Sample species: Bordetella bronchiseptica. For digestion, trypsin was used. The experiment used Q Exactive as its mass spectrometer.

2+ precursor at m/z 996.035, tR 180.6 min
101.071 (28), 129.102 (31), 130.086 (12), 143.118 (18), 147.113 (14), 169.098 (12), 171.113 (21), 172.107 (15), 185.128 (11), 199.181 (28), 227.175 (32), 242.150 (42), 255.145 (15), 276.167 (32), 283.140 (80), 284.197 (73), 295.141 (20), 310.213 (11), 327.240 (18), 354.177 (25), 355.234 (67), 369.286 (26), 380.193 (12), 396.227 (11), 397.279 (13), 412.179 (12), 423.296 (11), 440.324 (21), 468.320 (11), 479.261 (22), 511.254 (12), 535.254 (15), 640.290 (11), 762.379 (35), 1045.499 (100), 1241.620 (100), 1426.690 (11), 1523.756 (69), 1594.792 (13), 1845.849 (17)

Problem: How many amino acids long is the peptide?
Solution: Residues: 19.

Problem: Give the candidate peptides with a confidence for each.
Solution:
#1 LLGIAPGQPVPADQVEC[Carbamidomethyl]VK, probability 99%

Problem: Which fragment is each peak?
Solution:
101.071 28 imm Q
129.102 31 y1-H2O
130.086 12 y1-NH3
143.118 18 int. LG-CO
147.113 14 y1
169.098 12 int. AP
171.113 21 int. LG
172.107 15 none
185.128 11 int. IA
199.181 28 a2
227.175 32 b2
242.150 42 int. GIA
255.145 15 none
276.167 32 none
283.140 80 int. PGQ
284.197 73 b3
295.141 20 none
310.213 11 none
327.240 18 none
354.177 25 int. APGQ
355.234 67 int. LGIA
369.286 26 a4
380.193 12 int. PGQP
396.227 11 none
397.279 13 b4
412.179 12 int. PADQ
423.296 11 none
440.324 21 a5
468.320 11 b5
479.261 22 int. PGQPV
511.254 12 int. PADQV
535.254 15 y4
640.290 11 int. PADQVE
762.379 35 y6
1045.499 100 y9
1241.620 100 y11
1426.690 11 y13
1523.756 69 y14
1594.792 13 y15
1845.849 17 none